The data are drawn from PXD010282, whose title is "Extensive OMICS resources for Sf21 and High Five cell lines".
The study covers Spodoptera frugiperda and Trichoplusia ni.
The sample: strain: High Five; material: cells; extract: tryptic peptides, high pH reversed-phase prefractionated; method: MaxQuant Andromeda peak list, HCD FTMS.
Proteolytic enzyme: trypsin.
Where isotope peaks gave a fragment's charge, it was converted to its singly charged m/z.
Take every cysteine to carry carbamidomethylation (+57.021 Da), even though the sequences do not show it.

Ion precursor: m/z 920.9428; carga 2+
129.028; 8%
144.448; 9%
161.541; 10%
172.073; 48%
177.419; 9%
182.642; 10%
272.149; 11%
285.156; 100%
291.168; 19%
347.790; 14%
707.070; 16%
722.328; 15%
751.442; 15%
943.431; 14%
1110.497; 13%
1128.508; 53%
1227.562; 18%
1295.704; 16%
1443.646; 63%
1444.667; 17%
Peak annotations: 285.156: b3, 1443.646: y14, 1128.508: y11, 172.073: b2, 291.168: y3, 1227.562: y12, 722.328: y14++, 943.431: y9, 1110.497: y11-H2O
Candidate peptides: {"NGLISEVGQHSNNAEGSK": "high"}
Mods: none | Chemical formula: C74H121N25O30 | Backbone bonds with an ion: 7 of 17 | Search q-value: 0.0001 | Protein: protein-serine/threonine phosphatase (LOC113505975, A0A7E5WWV2) | Protein positions: 629-646 | Observed mass: 1839.871 Da